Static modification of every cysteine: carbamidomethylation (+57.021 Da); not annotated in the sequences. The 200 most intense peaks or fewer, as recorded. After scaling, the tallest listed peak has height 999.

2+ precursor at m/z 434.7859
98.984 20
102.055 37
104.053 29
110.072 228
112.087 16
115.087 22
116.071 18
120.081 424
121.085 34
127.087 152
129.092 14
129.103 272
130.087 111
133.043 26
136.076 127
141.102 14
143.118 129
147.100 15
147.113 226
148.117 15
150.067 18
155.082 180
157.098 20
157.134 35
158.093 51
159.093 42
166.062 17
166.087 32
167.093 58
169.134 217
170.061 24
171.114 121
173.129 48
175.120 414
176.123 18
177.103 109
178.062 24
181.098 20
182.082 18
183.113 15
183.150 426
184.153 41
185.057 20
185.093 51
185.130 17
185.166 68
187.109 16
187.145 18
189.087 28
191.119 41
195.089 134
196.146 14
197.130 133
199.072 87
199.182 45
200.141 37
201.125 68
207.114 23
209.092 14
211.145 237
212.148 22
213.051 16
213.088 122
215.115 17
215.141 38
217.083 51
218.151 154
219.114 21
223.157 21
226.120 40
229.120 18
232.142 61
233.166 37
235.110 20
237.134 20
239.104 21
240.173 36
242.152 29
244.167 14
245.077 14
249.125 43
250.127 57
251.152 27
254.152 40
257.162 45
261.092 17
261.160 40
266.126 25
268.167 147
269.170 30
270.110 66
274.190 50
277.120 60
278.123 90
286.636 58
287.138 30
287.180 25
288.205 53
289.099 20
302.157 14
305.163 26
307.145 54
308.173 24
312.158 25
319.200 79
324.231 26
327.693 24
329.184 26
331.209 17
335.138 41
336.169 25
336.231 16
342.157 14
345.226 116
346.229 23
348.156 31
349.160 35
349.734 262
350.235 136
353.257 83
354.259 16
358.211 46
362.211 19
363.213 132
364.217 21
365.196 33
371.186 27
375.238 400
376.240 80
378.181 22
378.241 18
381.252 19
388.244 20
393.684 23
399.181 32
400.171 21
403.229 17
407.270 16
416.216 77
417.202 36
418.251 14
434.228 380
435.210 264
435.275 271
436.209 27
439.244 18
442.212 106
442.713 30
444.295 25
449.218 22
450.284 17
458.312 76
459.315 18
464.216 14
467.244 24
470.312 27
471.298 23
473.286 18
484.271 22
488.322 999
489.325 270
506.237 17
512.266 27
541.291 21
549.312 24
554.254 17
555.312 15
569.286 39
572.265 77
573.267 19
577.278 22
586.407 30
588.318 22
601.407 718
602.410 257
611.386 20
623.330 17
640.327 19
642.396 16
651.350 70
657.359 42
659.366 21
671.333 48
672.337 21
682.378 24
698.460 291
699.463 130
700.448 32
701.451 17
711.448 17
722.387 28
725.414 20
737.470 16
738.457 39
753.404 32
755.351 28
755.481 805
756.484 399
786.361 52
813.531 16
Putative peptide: IGPLITVR, firm
PTMs: none
Monoisotopic mass: 867.5542 Da
Mass error: +3.5 ppm
Share of listed intensity explained: 50%
Backbone bonds with an ion: 7 of 7
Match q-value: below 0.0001
Taxon: Zalophus californianus
Peak labels: 488.322 [y4], 755.481 [y7], 601.407 [y5], 183.150 [int PL-CO], 175.120 [y1], 375.238 [y3], 756.484 [y7 13C], 698.460 [y6], 489.325 [y4 13C], 349.734 [y6(2+)], 602.410 [y5 13C], 211.145 [int PL], 155.082 [int GP], 127.087 [int GP-CO], 268.167 [b3], 350.235 [y6(2+) 13C], 197.130 [int IT-H2O], 699.463 [y6 13C], 143.118 [a2], 171.114 [b2], 353.257 [a4], 376.240 [y3 13C], 201.125 [int TV], 158.093 [y1-NH3], 274.190 [y2], 173.129 [int TV-CO], 358.211 [y3-NH3], 257.162 [y2-NH3], 184.153 [int PL-CO 13C], 738.457 [y7-NH3], 215.141 [int IT], 240.173 [a3], 269.170 [b3 13C], 470.312 [y4-H2O], 324.231 [int PLI], 471.298 [y4-NH3], 212.148 [int PL 13C], 381.252 [b4], 187.145 [int IT-CO], 378.241 [y7(2+)], 176.123 [y1 13C], 112.087 [R-NH3 immonium], 354.259 [a4 13C], 737.470 [y7-H2O], 183.113 [int TV-H2O]
Further peaks fit a co-eluting peptide: NDEELNKLLGR, charge 3, m/z 434.23; its peaks: 232.142 [y2], 345.226 [y3], 458.312 [y4], 586.407 [y5], 700.448 [y6], 813.531 [y7]

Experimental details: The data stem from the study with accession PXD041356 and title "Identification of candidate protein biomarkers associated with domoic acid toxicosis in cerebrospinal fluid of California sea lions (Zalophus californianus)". In terms of species, the sample is from Zalophus californianus. Proteomics of cerebrospinal fluid from stranded California sea lions to find candidate biomarkers of domoic acid toxicosis. Animals were grouped as acute toxicosis (n=8), chronic toxicosis (n=19) or no toxicosis (n=13), with 40 post-mortem CSF samples analysed label-free. Sample details: material: cerebrospinal fluid; setting: stranded animals in rehabilitation, collected post-mortem. Proteins were proteolysed with trypsin. Source instrument: Orbitrap Fusion Lumos.